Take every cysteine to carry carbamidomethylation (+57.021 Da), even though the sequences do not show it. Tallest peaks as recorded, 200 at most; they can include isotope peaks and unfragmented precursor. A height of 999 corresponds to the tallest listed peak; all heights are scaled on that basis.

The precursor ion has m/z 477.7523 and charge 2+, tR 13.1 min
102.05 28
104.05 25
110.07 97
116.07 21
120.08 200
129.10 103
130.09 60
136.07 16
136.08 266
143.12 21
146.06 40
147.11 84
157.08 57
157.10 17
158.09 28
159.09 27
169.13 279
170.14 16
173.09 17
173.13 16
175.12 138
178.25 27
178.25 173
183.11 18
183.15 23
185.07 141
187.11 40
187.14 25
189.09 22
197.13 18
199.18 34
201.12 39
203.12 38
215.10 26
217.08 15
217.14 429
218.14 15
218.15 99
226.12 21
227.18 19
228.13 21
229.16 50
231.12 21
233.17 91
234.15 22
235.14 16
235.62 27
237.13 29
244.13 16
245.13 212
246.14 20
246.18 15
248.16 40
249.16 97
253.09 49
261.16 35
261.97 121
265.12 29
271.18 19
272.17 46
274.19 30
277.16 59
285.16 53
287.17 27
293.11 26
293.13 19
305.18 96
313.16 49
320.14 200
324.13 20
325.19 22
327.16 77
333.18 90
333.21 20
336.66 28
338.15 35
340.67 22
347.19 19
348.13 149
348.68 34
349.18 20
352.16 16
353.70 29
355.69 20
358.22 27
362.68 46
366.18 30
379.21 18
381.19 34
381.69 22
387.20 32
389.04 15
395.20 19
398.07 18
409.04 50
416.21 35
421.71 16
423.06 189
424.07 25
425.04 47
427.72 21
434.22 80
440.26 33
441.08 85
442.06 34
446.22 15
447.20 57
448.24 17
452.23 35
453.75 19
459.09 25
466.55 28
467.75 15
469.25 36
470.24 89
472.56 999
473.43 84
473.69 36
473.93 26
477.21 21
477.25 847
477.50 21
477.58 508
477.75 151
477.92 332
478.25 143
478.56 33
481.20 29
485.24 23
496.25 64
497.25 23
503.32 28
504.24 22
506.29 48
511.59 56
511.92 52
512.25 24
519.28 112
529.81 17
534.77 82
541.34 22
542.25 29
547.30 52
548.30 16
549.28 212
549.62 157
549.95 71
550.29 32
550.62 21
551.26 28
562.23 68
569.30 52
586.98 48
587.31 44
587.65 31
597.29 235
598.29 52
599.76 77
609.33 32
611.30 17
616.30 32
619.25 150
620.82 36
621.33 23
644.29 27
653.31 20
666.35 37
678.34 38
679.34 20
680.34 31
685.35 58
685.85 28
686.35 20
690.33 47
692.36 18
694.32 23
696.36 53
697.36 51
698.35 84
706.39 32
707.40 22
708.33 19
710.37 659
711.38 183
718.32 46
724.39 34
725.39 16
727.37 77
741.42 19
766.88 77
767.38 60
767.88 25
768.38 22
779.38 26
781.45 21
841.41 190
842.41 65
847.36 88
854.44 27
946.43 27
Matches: unidentified
Precursor neutral mass: 953.490 Da

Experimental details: The sample was prepared from Homo sapiens. The sample: material: blood plasma IgG; clinical group: healthy control. The digesting enzyme was trypsin. Spectra from Orbitrap Fusion Lumos, fragmentation method HCD.